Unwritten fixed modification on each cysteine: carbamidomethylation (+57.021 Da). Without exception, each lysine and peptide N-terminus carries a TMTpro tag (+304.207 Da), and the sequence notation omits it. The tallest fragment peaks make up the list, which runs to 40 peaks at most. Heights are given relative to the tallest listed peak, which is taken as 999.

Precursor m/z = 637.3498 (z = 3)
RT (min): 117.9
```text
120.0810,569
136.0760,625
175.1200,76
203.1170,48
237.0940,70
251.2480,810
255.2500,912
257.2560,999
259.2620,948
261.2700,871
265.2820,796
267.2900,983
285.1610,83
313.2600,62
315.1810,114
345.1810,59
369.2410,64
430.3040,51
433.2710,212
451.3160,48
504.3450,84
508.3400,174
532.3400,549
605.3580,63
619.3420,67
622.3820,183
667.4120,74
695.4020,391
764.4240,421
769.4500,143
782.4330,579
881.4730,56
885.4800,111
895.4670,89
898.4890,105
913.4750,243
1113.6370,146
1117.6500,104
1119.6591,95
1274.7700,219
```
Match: GAVYSMVEFNGK - very high, 99%
Formula: C74[13C]14H138N16[15N]4O24S
Calculated monoisotopic mass: 1909.0265 Da
Cleavages seen: 10 of 11
Organism: Cricetulus griseus
Precursor neutral mass: 1909.028 Da
Order taken from the database: G1-A2
Assignments: 120.0810: F immonium, 136.0760: Y immonium, 433.2710: b2, 451.3160: y1, 504.3450: a3, 508.3400: y2, 532.3400: b3, 605.3580: y3-NH3, 622.3820: y3, 667.4120: a4, 695.4020: b4, 764.4240: b5-H2O, 769.4500: y4, 782.4330: b5, 881.4730: y5-NH3, 885.4800: a6, 895.4670: b6-H2O, 898.4890: y5, 913.4750: b6

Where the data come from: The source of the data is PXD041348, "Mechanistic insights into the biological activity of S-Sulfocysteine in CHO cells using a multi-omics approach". In terms of species, the sample is from Cricetulus griseus. Recorded for this sample: run type: fraction series; strain: CHO-K1 GS; material: cells; extract: tryptic peptides, high pH reversed-phase fraction; fraction: fraction 3. Digested with trypsin. Mass spectrometer: timsTOF Pro.